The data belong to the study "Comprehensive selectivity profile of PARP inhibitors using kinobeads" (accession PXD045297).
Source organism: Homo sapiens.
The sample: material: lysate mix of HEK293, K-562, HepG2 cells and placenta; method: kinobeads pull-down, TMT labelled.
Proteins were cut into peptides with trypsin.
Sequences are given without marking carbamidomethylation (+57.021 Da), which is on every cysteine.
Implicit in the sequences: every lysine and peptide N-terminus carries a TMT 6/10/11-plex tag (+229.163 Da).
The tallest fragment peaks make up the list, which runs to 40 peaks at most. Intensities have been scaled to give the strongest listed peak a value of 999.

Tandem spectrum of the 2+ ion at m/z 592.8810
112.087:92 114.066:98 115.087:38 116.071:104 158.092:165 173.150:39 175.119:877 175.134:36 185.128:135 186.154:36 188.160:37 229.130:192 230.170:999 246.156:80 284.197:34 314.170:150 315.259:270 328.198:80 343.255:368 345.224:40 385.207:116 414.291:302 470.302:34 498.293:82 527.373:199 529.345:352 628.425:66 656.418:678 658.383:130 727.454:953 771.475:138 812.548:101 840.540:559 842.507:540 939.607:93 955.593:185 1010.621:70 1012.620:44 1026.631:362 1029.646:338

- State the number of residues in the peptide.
  Residues: 9.

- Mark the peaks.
  y1 175.119, y2 246.156, y3 345.224, y5 529.345, y6 658.383, y7 771.475, y8 842.507, b1 343.255, b2 414.291, b3 527.373, b4 656.418, b5 727.454, b6 840.540, b7 939.607, y1-NH3 158.092, y2-NH3 229.130, y3-NH3 328.198, a1 315.259, a4 628.425, a6 812.548, int. AL 185.128, int. ALV 284.197, int. ALE 314.170, int. ALEA 385.207, imm R-NH3 112.087, whole tag 230.170

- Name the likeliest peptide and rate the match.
  * LALEALVAR, 99%

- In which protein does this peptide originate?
  Protein FAM83G (FAM83G, A6ND36), residues 33 to 41.

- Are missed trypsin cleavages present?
  No.

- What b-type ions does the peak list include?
  b1, b2, b3, b4, b5, b6 and b7.